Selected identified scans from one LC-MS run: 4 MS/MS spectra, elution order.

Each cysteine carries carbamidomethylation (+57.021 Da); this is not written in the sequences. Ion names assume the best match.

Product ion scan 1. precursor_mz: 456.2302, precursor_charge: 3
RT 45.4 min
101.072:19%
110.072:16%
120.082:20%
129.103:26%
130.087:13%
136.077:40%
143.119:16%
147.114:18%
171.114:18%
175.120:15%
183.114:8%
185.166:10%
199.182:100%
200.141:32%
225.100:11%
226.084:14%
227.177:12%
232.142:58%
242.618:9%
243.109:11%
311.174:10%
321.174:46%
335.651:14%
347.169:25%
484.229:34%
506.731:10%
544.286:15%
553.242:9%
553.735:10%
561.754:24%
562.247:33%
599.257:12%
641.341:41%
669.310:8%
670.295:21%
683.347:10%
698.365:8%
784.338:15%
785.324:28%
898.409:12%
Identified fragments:
y1 +R 175.120
y2 +G 232.142
y3 +D 347.169
y4 +H 484.229
y4^2 242.618
y5 +N[Deamidated] 599.257
y6 +A 670.295
y6^2 335.651
y7 +D 785.324
y8 +L 898.409
y9^2 +N 506.731
b2 +LI 227.177
y10-H2O^2 561.754
y10-NH3^2 562.247
a2 199.182
int. QN 243.109
imm(Q) 101.072
imm(H) 110.072
Sequence: LIQNLDAN[Deamidated]HDGR
How sure: near certain
Modifications: deamidation on N8
Bonds covered: 10 of 11
Taxon: Homo sapiens
Precursor neutral mass: 1365.669 Da

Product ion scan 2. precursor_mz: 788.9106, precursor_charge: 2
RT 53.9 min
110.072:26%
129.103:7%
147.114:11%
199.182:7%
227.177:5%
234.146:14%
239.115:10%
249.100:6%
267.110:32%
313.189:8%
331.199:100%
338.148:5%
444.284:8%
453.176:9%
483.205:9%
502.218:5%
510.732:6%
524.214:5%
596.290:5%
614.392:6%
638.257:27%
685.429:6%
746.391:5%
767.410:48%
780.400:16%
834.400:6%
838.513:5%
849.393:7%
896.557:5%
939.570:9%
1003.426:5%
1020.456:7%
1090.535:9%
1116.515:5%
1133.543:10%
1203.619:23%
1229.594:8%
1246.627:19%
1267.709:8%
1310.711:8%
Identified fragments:
y1 +K 147.114
y2 +S 234.146
y3 +P 331.199
y4 +I 444.284
y6 +GL 614.392
y7 +A 685.429
y9 +PR[Deamidated] 939.570
y13 1310.711
b2 +HE 267.110
b3 +A 338.148
b4 +D 453.176
b5 +A 524.214
b6 +N 638.257
b10 1020.456
b10^2 510.732
b11 +L 1133.543
b12 +I 1246.627
y1-H2O 129.103
y3-H2O 313.189
b2-H2O 249.100
b10-NH3 1003.426
b10-NH3^2 502.218
b11-NH3 1116.515
b12-NH3 1229.594
a2 239.115
parent-NH3^2 780.400
int. LI-CO 199.182
int. LI 227.177
imm(H) 110.072
Sequence: HEADANPR[Deamidated]AGLIPSK
How sure: very likely
Modifications: citrullination on R8
Bonds covered: 12 of 14
Taxon: Homo sapiens
Precursor neutral mass: 1575.807 Da

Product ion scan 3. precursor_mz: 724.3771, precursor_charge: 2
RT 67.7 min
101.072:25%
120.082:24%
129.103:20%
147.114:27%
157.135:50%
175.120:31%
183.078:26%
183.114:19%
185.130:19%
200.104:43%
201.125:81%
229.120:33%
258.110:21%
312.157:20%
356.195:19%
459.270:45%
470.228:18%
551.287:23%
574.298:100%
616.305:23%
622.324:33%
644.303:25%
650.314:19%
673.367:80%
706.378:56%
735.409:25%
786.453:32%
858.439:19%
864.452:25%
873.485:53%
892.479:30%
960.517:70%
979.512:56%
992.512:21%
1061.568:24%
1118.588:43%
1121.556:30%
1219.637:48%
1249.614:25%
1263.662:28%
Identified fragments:
y1 +R 175.120
y4 +GNL 459.270
y5 +N[Deamidated] 574.298
y6 +V 673.367
y7 +L 786.453
y8 +S 873.485
y9 +S 960.517
y10 +T 1061.568
y11 +G 1118.588
y12 +T 1219.637
b2 +EV 229.120
y11-NH3^2 551.287
b3-H2O 312.157
b5-H2O 470.228
a2 201.125
Sequence: EVTGTSSLVN[Deamidated]GNLR
How sure: near certain
Modifications: deamidation on N10
Bonds covered: 10 of 13
Taxon: Homo sapiens
Precursor neutral mass: 1446.740 Da

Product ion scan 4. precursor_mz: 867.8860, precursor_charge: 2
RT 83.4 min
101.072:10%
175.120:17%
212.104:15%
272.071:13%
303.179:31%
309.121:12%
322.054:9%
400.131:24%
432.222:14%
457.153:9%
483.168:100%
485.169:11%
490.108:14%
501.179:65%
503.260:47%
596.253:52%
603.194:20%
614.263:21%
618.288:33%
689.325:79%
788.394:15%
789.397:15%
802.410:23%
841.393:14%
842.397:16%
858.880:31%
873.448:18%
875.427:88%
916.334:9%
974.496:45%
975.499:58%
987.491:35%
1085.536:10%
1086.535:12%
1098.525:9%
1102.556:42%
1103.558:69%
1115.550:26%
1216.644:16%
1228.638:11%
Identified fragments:
y1 +R 175.120
y2 +Q 303.179
y3 +E 432.222
y4 +A 503.260
y5 +D 618.288
y6 +A 689.325
y7 +I 802.410
y8 +A 873.448
y9 +T 974.496
y10-H2O 1085.536
b8-NH3 916.334
parent-H2O^2 858.880
imm(Q) 101.072
y10-H2O 13C 1086.535
Sequence: [Carbamyl]-Q[Deamidated]CADLETAIADAEQR
How sure: very likely
Modifications: carbamylation on the N-terminus and deamidation on Q1
Bonds covered: 9 of 14
Taxon: Homo sapiens
Precursor neutral mass: 1733.757 Da

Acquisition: The biological source of the sample is Homo sapiens. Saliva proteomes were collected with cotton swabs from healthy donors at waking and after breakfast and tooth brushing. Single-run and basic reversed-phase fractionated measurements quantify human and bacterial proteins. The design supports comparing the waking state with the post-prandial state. Sample conditions: material: saliva; clinical group: healthy; fraction: 1. Protease: trypsin. Ions fragmented via HCD.